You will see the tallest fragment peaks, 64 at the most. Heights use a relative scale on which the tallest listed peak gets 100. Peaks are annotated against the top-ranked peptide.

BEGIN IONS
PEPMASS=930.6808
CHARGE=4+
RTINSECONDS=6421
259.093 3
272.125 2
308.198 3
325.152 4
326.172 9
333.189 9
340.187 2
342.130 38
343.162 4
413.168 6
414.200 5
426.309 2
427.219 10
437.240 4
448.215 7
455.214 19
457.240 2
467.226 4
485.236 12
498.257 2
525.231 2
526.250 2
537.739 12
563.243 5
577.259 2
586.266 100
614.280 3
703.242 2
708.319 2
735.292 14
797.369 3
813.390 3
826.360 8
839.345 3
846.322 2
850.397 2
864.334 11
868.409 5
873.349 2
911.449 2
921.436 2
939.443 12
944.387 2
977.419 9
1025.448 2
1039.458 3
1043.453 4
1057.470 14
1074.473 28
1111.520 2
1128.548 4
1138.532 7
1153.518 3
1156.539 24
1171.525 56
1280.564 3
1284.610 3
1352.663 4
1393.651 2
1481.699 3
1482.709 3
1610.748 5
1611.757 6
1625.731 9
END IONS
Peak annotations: internal-EE 259.093, internal-PSS 272.125, internal-IPP 308.198, internal-PVE 326.172, y3 333.189, internal-PLE 340.187, internal-PED 342.130, internal-PSSA 343.162, internal-APED 413.168, internal-PSSAA 414.200, internal-PPLE 437.240, y4 448.215, internal-PVEE 455.214, internal-PSSAAA 485.236, y10^2 537.739, y5 563.243, y11-H2O^2 577.259, y11^2 586.266, y7 735.292, y8-H2O 846.322, y8 864.334, y9 977.419, b10-H2O 1039.458, b10 1057.470, y10 1074.473, a11 1128.548, b11-H2O 1138.532, y11-H2O 1153.518, b11 1156.539, y11 1171.525, y12 1284.610, b13 1352.663, b14 1481.699, b14 isotope 1482.709, b15 1610.748, b15 isotope 1611.757, y15 1625.731
ID: LGLGIDEDEDVPVEEPSSAAAPEDIPPLEGDDDASR (confidence 0.90)
Modified residues: none; Chemical formula: C156H243N39O66; Mass error: +2.2 ppm; Bond coverage: 15 of 35; Protein match: Heat shock protein HSP 90-beta (hsp90ab1, O57521); Protein's organism: Danio rerio

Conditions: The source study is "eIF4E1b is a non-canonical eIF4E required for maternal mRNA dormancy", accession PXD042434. Sample organism: Danio rerio. Anti-GFP agarose immunoprecipitation from oocyte or embryo lysates, on-bead tryptic digestion; nanoLC (PepMap C18, 120 min gradient) on Orbitrap Exploris 480 or Orbitrap Eclipse with FAIMS, data-dependent acquisition. The digestion used trypsin. The experiment used HCD for fragmentation.